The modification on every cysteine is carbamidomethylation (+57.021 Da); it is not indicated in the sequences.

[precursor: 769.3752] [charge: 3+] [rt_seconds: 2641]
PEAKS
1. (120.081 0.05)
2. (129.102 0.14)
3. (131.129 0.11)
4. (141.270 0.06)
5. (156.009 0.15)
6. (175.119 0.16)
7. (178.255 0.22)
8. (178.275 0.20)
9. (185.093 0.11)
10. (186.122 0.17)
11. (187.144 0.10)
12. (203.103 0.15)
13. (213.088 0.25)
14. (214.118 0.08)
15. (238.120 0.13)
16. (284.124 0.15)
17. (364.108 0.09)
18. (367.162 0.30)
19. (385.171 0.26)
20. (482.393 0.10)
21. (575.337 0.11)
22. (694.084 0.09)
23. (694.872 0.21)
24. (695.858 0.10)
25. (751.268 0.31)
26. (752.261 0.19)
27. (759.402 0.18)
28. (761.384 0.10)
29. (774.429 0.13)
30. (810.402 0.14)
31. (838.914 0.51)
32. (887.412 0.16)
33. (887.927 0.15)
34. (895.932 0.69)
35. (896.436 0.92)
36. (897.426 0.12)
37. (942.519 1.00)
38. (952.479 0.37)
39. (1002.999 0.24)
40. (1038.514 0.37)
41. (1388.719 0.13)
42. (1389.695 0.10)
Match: ETATLNCQSSGSKPAAQLTWR
ID confidence: 99%
Not ruled out: nothing close
Mods: only the fixed ones
Calculated monoisotopic mass: 2305.1121 Da
Precursor mass error: -3.6 ppm
Source protein: Cell adhesion molecule 3 (Cadm3, Q99N28)
Residues: 144-164
Observed mass: 2305.104 Da
Identified fragments: 175.119 is y1, 575.337 is y4, 774.429 is y6, 942.519 is y8, 1388.719 is y13, 694.872 is y13^2, 838.914 is y15^2, 895.932 is y16^2, 952.479 is y17^2, 1002.999 is y18^2, 1038.514 is y19^2, 887.412 is y16-17^2, 213.088 is b2-18, 284.124 is b3-18, 385.171 is b4-18, 203.103 is a2, 896.436 is y16^2 iso1

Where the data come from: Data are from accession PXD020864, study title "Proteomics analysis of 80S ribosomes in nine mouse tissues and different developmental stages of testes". The biological source of the sample is Mus musculus. Conditions of this sample: material: brain; time: adult; extract: 80S ribosome (monosome) proteins. Digest: trypsin. Instrument used: Orbitrap Fusion Lumos. Fragmentation used: HCD.